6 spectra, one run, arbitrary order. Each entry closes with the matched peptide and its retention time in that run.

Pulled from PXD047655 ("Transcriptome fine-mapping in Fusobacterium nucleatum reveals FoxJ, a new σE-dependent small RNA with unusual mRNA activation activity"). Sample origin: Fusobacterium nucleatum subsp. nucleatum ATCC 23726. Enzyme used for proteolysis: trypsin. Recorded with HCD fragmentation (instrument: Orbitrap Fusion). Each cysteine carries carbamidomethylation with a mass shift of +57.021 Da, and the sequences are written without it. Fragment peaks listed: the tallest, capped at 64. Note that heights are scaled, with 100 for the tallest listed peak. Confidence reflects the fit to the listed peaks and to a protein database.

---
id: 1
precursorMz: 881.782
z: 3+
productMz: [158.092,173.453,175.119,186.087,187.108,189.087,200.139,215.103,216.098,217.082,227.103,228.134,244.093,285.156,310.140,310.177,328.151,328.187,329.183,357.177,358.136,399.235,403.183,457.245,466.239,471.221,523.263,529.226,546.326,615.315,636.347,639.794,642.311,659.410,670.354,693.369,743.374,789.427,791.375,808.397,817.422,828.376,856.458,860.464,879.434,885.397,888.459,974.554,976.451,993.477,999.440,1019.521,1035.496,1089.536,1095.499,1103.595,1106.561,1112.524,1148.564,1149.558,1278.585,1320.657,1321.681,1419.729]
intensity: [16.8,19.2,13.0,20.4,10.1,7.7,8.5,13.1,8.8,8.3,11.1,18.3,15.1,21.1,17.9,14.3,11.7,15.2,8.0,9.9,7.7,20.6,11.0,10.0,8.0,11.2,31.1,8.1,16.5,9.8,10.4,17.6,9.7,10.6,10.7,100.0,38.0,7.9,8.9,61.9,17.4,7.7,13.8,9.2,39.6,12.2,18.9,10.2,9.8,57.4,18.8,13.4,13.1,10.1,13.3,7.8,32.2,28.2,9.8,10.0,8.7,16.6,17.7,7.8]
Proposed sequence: NAVDELNENILVDVLNANGIGGYAR (99%)
Identified fragments: 175.119 -> y1; 466.239 -> y4; 523.263 -> y5; 636.347 -> y6; 693.369 -> y7; 186.087 -> b2; 285.156 -> b3; 529.226 -> b5; 642.311 -> b6; 885.397 -> b8; 999.440 -> b9; 1112.524 -> b10; 1095.499 -> b10-NH3; 158.092 -> a2; 228.134 -> int GIG; 328.187 -> int LVD; 357.177 -> int ELN; 358.136 -> int NEN; 471.221 -> int LNEN
Retention time: 131.3 min

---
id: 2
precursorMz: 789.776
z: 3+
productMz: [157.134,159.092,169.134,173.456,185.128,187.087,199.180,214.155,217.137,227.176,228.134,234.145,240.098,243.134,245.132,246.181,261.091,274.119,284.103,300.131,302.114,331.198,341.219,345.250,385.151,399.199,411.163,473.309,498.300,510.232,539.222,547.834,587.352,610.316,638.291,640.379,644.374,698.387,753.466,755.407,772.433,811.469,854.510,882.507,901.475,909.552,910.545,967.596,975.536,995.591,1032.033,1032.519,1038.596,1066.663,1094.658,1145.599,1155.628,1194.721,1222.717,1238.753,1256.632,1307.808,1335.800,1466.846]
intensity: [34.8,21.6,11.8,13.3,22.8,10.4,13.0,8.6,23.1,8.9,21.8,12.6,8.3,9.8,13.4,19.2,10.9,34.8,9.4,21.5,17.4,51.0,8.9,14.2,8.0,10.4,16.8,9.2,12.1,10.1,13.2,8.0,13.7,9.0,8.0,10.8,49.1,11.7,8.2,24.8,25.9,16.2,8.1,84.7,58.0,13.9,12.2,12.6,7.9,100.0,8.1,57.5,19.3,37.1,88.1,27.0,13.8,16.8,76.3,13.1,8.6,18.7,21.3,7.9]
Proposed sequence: ALEGLRLELVQLMEQGNQVVK (99%)
Identified fragments: 246.181 -> y2; 345.250 -> y3; 473.309 -> y4; 587.352 -> y5; 644.374 -> y6; 772.433 -> y7; 901.475 -> y8; 1032.519 -> y9; 1145.599 -> y10; 185.128 -> b2; 640.379 -> b6; 753.466 -> b7; 882.507 -> b8; 995.591 -> b9; 498.300 -> b9(2+); 1094.658 -> b10; 547.834 -> b10(2+); 1222.717 -> b11; 1335.800 -> b12; 1466.846 -> b13; 755.407 -> y7-NH3; 1256.632 -> y11-NH3; 157.134 -> a2; 854.510 -> a8; 967.596 -> a9; 1066.663 -> a10; 1194.721 -> a11; 1307.808 -> a12; 217.137 -> int LM-CO; 228.134 -> int VQ; 243.134 -> int LE; 245.132 -> int LM; 261.091 -> int ME; 300.131 -> int QGN; 341.219 -> int LVQ; 399.199 -> int GNQV
Retention time: 128.5 min

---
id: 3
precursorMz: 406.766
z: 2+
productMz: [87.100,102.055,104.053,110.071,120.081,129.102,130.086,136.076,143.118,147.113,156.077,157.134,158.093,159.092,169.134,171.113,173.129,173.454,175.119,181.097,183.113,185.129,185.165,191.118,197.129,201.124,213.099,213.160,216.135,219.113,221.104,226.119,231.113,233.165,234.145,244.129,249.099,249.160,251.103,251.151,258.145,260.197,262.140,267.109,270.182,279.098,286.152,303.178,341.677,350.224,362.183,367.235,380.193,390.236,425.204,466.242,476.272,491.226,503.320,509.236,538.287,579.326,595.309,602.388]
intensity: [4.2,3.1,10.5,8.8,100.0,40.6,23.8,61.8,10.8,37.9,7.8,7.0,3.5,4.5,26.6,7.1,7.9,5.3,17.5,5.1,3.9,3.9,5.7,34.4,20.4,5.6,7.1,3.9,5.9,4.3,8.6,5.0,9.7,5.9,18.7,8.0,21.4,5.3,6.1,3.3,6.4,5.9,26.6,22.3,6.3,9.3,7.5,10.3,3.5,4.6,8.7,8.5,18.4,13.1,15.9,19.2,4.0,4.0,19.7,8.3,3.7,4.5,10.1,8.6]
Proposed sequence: IPVIGVSK (99%)
Identified fragments: 147.113 -> y1; 234.145 -> y2; 390.236 -> y4; 503.320 -> y5; 602.388 -> y6; 350.224 -> y7(2+); 129.102 -> y1-H2O; 130.086 -> y1-NH3; 216.135 -> y2-H2O
Retention time: 62.5 min

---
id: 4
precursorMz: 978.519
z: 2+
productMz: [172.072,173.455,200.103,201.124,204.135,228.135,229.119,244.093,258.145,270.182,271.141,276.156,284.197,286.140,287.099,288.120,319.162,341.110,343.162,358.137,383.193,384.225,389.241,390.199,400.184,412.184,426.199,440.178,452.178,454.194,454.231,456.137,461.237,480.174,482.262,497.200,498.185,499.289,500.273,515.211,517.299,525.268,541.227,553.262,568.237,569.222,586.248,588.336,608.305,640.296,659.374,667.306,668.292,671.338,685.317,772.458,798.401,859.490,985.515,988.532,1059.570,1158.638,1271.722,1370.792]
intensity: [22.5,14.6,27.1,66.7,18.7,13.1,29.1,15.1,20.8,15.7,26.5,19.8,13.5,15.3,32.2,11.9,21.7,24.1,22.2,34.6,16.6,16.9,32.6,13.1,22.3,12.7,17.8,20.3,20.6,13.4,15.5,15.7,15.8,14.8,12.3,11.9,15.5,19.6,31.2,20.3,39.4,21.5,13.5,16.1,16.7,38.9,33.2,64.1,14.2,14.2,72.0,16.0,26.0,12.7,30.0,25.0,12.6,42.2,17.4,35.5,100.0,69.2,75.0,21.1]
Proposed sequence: DLNGDAVLVAESIAAQIEK (99%)
Identified fragments: 276.156 -> y2; 389.241 -> y3; 517.299 -> y4; 588.336 -> y5; 659.374 -> y6; 772.458 -> y7; 859.490 -> y8; 988.532 -> y9; 1059.570 -> y10; 1158.638 -> y11; 1271.722 -> y12; 1370.792 -> y13; 229.119 -> b2; 343.162 -> b3; 400.184 -> b4; 515.211 -> b5; 586.248 -> b6; 685.317 -> b7; 798.401 -> b8; 258.145 -> y2-H2O; 499.289 -> y4-H2O; 500.273 -> y4-NH3; 497.200 -> b5-H2O; 498.185 -> b5-NH3; 568.237 -> b6-H2O; 569.222 -> b6-NH3; 667.306 -> b7-H2O; 668.292 -> b7-NH3; 201.124 -> a2; 172.072 -> int NG; 200.103 -> int AQ; 228.135 -> int LN; 244.093 -> int GDA; 271.141 -> int AAQ; 284.197 -> int AVL; 286.140 -> int DAV; 287.099 -> int NGD; 288.120 -> int AES; 358.137 -> int NGDA; 384.225 -> int IAAQ
Retention time: 132.7 min

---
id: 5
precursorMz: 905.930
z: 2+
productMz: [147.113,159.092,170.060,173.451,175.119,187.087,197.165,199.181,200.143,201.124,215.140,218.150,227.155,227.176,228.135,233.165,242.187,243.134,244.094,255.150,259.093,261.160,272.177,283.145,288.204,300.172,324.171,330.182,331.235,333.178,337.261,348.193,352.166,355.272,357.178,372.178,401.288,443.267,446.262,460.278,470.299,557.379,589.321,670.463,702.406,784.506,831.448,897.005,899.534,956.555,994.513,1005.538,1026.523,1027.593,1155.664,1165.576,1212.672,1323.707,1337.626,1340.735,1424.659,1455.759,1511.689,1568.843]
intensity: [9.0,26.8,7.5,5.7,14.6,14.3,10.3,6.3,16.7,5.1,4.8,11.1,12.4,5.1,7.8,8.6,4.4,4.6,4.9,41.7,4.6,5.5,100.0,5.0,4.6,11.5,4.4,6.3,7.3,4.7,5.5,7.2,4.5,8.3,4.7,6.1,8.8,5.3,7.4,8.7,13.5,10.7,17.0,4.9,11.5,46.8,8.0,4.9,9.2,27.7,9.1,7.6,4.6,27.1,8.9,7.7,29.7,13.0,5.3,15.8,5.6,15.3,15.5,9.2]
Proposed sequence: WISSGDGNYEIEEIAK (99%)
Identified fragments: 147.113 -> y1; 218.150 -> y2; 331.235 -> y3; 460.278 -> y4; 589.321 -> y5; 702.406 -> y6; 831.448 -> y7; 994.513 -> y8; 1165.576 -> y10; 1337.626 -> y12; 1424.659 -> y13; 1511.689 -> y14; 300.172 -> b2; 201.124 -> y2-NH3; 272.177 -> a2; 372.178 -> int EIE; 159.092 -> immonium W
Apparently also in the isolation window: KLLDQGQAGDNIGVLLR, 2+, precursor 905.51. Ions: 175.119 -> y1; 242.187 -> b2; 288.204 -> y2; 355.272 -> b3; 401.288 -> y3; 470.299 -> b4; 557.379 -> y5; 670.463 -> y6; 784.506 -> y7; 899.534 -> y8; 956.555 -> y9; 1026.523 -> b10; 1027.593 -> y10; 1212.672 -> y12; 1340.735 -> y13; 1455.759 -> y14; 1568.843 -> y15
Retention time: 86.5 min

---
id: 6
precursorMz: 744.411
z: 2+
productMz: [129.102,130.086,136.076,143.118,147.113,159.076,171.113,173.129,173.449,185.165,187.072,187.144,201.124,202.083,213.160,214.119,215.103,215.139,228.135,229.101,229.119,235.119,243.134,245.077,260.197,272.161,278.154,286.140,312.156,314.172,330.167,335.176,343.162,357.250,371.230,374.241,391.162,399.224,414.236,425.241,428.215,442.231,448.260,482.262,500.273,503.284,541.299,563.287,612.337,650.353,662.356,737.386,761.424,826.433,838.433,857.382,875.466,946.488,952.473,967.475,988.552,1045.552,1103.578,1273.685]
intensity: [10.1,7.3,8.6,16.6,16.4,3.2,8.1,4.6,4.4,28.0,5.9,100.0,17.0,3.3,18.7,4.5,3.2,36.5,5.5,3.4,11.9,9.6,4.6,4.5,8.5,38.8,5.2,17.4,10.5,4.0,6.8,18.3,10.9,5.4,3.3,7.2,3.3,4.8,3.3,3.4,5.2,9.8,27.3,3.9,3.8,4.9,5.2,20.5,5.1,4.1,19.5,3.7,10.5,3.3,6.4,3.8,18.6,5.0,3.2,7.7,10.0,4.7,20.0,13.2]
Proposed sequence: TLGIDLNVVDIGMK (99%)
Identified fragments: 147.113 -> y1; 278.154 -> y2; 335.176 -> y3; 448.260 -> y4; 563.287 -> y5; 662.356 -> y6; 761.424 -> y7; 875.466 -> y8; 988.552 -> y9; 1103.578 -> y10; 1273.685 -> y12; 215.139 -> b2; 272.161 -> b3; 500.273 -> b5; 129.102 -> y1-H2O; 130.086 -> y1-NH3; 482.262 -> b5-H2O; 187.144 -> a2; 143.118 -> int LG-CO; 171.113 -> int LG; 201.124 -> int ID-CO; 214.119 -> int NV; 215.103 -> int VD; 228.135 -> int LN; 229.119 -> int ID; 286.140 -> int GID; 314.172 -> int VVD; 343.162 -> int DLN; 399.224 -> int LGID; 428.215 -> int NVVD; 442.231 -> int DLNV
Retention time: 110.2 min